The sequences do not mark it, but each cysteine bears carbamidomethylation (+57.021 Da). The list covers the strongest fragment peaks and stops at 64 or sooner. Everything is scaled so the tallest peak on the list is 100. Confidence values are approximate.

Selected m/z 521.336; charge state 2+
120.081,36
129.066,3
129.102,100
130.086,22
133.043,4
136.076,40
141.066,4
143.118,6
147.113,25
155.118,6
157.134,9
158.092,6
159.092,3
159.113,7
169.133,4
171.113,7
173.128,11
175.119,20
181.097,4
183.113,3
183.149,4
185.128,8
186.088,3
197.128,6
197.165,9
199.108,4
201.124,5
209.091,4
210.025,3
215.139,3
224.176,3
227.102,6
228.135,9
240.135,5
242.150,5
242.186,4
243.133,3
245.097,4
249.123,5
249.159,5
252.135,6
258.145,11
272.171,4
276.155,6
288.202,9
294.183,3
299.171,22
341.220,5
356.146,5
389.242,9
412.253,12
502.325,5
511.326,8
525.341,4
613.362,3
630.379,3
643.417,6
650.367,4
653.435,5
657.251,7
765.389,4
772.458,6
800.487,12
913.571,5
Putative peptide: KLAVQILEK
Confidence in the match: firm
Lower-ranked matches: none
Modifications: none | Calculated mass: 1040.6594 Da | Intensity explained: 36% | Cleavages seen: 7 of 8 | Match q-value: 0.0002 | Protein's organism: Treponema denticola | Observed mass: 1040.657 Da | Order taken from the database: A3-V4
Explained peaks:
y1 +K: 147.113
y2 +E: 276.155
y3 +L: 389.242
y4 +I: 502.325
y5 +Q: 630.379
y7 +AV: 800.487
y8 +L: 913.571
b2 +KL: 242.186
b6: 653.435
y1-H2O: 129.102
y1-NH3: 130.086
y2-H2O: 258.145
y5-NH3: 613.362
b2-H2O: 224.176

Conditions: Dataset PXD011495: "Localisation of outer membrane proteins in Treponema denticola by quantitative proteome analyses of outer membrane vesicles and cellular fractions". The biological material was derived from Treponema denticola ATCC 35405. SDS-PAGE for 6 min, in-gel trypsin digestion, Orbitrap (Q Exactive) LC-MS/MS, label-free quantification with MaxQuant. Conditions of this sample: strain: ATCC 35405. Enzyme used for proteolysis: trypsin. Acquisition was done on Q Exactive.